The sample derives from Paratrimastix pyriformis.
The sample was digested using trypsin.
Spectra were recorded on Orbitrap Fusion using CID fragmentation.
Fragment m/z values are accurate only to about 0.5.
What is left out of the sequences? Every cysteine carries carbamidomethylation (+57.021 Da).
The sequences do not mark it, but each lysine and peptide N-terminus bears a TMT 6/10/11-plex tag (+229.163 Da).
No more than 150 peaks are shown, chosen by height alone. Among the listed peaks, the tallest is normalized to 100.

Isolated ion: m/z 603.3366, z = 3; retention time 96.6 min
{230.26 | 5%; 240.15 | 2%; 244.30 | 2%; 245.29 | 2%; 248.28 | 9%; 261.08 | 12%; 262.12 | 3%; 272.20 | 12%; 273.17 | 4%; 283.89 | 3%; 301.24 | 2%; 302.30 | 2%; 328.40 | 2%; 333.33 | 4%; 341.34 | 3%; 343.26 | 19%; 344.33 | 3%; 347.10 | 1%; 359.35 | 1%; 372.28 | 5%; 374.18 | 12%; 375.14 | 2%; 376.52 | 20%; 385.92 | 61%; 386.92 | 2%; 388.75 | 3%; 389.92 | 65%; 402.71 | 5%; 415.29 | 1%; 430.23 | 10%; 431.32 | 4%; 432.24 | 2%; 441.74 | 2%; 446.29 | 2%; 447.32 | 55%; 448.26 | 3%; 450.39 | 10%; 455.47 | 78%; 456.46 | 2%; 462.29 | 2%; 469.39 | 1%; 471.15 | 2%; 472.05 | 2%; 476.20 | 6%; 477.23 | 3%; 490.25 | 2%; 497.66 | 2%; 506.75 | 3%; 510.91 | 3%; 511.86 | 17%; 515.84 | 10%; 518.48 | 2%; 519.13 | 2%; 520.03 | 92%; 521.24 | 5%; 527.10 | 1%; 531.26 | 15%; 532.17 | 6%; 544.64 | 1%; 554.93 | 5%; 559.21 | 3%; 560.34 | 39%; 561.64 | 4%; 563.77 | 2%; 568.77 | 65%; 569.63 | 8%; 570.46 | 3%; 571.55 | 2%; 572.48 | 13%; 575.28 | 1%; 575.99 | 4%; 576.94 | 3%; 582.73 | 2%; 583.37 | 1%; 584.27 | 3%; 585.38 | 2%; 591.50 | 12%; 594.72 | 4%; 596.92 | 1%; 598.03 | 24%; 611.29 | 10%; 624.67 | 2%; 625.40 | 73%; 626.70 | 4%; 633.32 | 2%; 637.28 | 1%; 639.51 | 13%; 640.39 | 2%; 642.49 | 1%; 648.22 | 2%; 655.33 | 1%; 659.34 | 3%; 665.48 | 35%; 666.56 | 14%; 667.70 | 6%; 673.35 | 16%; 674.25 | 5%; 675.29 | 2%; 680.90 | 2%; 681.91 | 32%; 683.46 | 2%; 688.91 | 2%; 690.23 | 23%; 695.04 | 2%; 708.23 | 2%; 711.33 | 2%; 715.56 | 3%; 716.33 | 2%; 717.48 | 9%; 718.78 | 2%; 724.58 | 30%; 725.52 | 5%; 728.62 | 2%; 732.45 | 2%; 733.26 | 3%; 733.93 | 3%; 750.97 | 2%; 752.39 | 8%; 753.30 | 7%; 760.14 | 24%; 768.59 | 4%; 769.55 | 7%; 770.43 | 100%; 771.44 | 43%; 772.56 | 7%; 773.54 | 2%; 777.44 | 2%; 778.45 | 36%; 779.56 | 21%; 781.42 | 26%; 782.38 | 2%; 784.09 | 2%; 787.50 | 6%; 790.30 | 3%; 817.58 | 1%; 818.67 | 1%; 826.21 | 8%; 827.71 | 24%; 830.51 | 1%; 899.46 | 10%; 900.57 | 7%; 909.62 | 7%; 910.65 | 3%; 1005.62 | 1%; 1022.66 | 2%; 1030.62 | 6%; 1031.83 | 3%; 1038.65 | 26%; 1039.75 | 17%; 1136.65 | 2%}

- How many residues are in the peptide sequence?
  Number of residues: 16.

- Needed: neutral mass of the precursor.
  Mass (neutral) 1806.988 Da, computed as (m/z − 1.00728) × 3.

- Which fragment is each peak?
  y2	272.20
y3	343.26
b2	372.28
y8^2+	385.92
b6^2+	389.92
y4	430.23
y9^2+	450.39
b7^2+	455.47
y10^2+	515.84
b8^2+	520.03
y5	531.26
y5 M+1	532.17
b9^2+	568.77
y11^2+	572.48
b11^2+	639.51
b5	665.48
b5 M+1	666.56
y7	673.35
y7 M+1	674.25
b12^2+	690.23
b13-18^2+	724.58
b14-18^2+	760.14
y8	770.43
y8 M+1	771.44
b6	778.45
b6 M+1	779.56
y9	899.46
y9 M+1	900.57
b7	909.62
b7 M+1	910.65
y10	1030.62
b8	1038.65
b8 M+1	1039.75

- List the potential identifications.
  AAPPVLMEPAATSAPR - 0.99

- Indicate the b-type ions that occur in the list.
  b2, b5, b6, b7, b8, b9, b11 and b12.

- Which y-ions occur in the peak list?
  y2, y3, y4, y5, y7, y8, y9, y10 and y11.

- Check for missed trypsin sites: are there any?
  None.

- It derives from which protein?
  PAS domain S-box protein (PAPYR_6182, A0ABQ8UHE1), residues 819 to 834.